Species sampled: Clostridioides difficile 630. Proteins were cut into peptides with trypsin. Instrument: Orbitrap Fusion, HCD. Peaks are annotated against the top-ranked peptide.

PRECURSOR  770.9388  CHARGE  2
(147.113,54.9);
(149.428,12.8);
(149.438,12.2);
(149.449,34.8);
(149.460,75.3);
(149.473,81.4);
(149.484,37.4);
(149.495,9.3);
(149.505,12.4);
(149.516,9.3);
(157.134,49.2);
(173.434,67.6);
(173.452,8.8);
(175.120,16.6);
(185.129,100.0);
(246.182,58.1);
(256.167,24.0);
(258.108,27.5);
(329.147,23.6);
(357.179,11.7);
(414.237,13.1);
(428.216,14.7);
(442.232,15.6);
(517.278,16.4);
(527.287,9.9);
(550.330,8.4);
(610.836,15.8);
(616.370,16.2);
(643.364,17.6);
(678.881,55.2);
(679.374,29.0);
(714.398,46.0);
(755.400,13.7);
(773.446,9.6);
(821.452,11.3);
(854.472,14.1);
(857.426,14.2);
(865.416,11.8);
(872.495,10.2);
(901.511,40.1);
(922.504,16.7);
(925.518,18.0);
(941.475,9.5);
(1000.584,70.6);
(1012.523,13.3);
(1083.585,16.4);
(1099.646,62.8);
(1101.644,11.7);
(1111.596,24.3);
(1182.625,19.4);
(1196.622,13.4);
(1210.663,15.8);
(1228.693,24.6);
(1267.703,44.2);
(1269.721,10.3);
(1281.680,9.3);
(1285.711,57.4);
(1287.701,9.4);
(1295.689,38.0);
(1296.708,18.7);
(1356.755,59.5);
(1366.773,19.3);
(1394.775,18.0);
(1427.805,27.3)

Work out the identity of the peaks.
y1 147.113, y2 246.182, y6 616.370, y8 901.511, y9 1000.584, y10 1099.646, y10²⁺ 550.330, y11 1228.693, y12 1285.711, y12²⁺ 643.364, y13 1356.755, y13²⁺ 678.881, y14 1427.805, y14²⁺ 714.398, b2 185.129, b3 256.167, b5 442.232, b9 925.518, b12 1196.622, b13 1295.689, b14 1394.775, y12-H2O 1267.703, a2 157.134, a5 414.237, a14 1366.773, int. AGE 258.108, int. AAGE 329.147, int. AGEV 357.179

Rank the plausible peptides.
IAAGEVVERPSSVVK
How sure: confident, 99%

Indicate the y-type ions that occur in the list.
y1, y2, y6, y8, y9, y10, y11, y12, y13 and y14.